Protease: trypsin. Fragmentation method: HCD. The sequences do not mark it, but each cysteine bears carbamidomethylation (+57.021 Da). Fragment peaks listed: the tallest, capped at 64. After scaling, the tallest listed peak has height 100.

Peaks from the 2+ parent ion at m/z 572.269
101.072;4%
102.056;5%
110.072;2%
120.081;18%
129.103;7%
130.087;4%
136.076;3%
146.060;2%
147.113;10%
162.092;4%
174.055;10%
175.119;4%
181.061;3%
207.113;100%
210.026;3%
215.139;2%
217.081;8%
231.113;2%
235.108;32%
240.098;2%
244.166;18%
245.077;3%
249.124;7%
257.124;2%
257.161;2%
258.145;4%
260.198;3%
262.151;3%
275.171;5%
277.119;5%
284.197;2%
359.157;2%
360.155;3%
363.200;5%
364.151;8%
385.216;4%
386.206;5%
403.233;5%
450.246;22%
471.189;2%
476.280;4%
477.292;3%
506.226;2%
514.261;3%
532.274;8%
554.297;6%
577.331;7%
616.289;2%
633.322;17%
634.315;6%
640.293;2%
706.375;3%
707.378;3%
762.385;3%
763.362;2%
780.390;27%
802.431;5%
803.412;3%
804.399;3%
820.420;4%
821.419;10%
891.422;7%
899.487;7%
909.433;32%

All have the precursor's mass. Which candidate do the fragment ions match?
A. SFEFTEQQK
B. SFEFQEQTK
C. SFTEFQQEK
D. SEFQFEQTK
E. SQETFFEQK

A, SFEFTEQQK. Matches (b and y ions) = 9 for A, 6 for B, 4 for C, 4 for D and 2 for E.

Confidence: 99%
Interpreted peaks: Q immonium 101.072; E immonium 102.056; F immonium 120.081; y1-H2O 129.103; y1-NH3 130.087; y1 147.113; a2 207.113; internal-FT-H2O 231.113; b2 235.108; internal-FT 249.124; internal-QQ 257.124; y2-H2O 257.161; y2-NH3 258.145; y2 275.171; internal-FE 277.119; internal-TEQ 359.157; b3 364.151; y3-NH3 386.206; y3 403.233; internal-FTEQ 506.226; y4-H2O 514.261; y4 532.274; y5-NH3 616.289; y5 633.322; y6-H2O 762.385; y6-NH3 763.362; y6 780.390; y7-H2O 891.422; y7 909.433